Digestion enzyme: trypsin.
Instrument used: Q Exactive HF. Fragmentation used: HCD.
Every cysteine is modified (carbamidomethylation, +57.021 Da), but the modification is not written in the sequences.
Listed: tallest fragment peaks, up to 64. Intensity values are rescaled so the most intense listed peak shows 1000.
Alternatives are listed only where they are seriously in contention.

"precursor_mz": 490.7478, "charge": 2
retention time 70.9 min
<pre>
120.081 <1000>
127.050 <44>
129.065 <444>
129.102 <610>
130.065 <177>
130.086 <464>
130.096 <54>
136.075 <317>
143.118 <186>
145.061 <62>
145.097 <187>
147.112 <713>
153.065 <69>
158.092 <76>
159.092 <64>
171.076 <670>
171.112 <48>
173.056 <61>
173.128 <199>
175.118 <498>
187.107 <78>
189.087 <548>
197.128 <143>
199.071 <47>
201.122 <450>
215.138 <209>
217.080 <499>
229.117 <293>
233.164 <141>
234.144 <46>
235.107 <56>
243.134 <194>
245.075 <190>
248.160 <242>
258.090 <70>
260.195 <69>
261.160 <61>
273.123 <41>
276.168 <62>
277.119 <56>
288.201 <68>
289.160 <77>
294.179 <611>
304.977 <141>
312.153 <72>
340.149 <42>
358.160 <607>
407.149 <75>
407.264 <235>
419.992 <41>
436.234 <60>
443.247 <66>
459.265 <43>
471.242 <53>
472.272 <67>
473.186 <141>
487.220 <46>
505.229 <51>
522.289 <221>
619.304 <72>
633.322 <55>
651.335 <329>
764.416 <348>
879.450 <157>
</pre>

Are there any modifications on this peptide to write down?
No, there is none to report.

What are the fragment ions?
147.112 (y_1 +K), 294.179 (y_2 +F), 407.264 (y_3 +L), 522.289 (y_4 +D), 651.335 (y_5 +E), 764.416 (y_6 +I), 879.450 (y_7 +D), 217.080 (b_2 +TD), 129.102 (y_1-H2O), 130.086 (y_1-NH3), 276.168 (y_2-H2O), 633.322 (y_5-H2O), 199.071 (b_2-H2O), 312.153 (b_3-H2O), 189.087 (a_2), 201.122 (DI-CO internal), 215.138 (IE-CO internal), 229.117 (DI internal), 233.164 (LF-CO internal), 243.134 (IE internal), 245.075 (ED internal), 261.160 (LF internal), 340.149 (DIE-H2O internal), 358.160 (DIE internal), 471.242 (IEDL internal), 473.186 (DIED internal), 505.229 (EDLF internal), 120.081 (Imm-F)

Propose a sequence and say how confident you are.
TDIEDLFK
Chance of being right: 0.99
Other possibilities: none

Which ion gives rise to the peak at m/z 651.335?
Identity of m/z 651.335: y_5 - the last 5 residues (EDLFK), charge 1+.

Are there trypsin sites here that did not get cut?
There are none.

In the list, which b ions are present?
b2.